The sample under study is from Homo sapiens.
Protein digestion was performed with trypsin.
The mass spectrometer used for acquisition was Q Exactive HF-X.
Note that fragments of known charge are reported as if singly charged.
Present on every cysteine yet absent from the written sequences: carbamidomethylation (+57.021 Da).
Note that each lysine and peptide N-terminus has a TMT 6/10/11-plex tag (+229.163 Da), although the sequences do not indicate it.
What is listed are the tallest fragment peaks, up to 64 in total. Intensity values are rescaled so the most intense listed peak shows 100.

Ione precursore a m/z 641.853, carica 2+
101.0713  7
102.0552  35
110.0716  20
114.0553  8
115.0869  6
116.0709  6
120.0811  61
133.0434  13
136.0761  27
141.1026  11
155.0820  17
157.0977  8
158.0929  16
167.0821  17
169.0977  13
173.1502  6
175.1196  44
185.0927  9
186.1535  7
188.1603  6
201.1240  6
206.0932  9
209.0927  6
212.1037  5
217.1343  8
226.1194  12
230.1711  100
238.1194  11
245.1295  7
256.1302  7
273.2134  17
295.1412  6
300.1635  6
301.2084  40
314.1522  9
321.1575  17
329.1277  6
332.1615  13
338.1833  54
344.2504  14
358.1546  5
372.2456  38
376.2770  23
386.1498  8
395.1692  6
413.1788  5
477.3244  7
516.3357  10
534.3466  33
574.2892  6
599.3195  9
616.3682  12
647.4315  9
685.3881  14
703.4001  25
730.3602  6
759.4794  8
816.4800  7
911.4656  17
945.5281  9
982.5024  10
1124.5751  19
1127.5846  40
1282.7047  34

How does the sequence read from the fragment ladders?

The precursor sits at m/z 641.853 with charge 2+, so the neutral mass is 1281.691 Da.

y-ion series, C-terminus onward, starting at 19.018 (water plus a proton):
y1 175.1196: +156.1018 = R
y2 338.1833: +163.0637 = Y
y 911.4656: +573.2823 = a gap, not read here
y 982.5024: +71.0368 = A
Last y -> MH+ (whole peptide): 300.20 = A with the terminal +229.16

In the b series, reading runs from the N-terminus and begins at a proton (1.007):
b1 301.2084: +300.2011 = A with the terminal +229.16
b2 372.2456: +71.0372 = A
b4 616.3682: +244.1226 = a gap that may be F + P, or L/I + M (this step gives no order)
b5 703.4001: +87.0319 = S
b6 816.4800: +113.0799 = L/I
b7 945.5281: +129.0481 = E
MH+ minus water minus the last b ion: 319.16 = a gap that may be R + Y (this step gives no order)

Reading, N- to C-terminus: AA(244.1226 Da)SLEYR (unresolved stretches are given as masses). Each L may be isoleucine.

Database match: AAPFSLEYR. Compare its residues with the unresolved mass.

PF accounts for the 244.1226 gap (calc. 244.121).
Peptide mass: 1281.692 Da (calculated).

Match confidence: 0.99
Peak annotations: 175.1196 is y1 | 338.1833 is y2 | 911.4656 is y7 | 982.5024 is y8 | 301.2084 is b1 | 372.2456 is b2 | 616.3682 is b4 | 703.4001 is b5 | 816.4800 is b6 | 945.5281 is b7 | 158.0929 is y1-NH3 | 321.1575 is y2-NH3 | 685.3881 is b5-H2O | 273.2134 is a1 | 344.2504 is a2 | 1282.7047 is precursor | 141.1026 is int(AP-CO) | 169.0977 is int(AP) | 201.1240 is int(SL) | 217.1343 is int(PF-CO) | 245.1295 is int(PF) | 314.1522 is int(PFS-H2O) | 332.1615 is int(PFS) | 574.2892 is int(PFSLE) | 102.0552 is immonium E | 120.0811 is immonium F | 136.0761 is immonium Y | 230.1711 is intact tag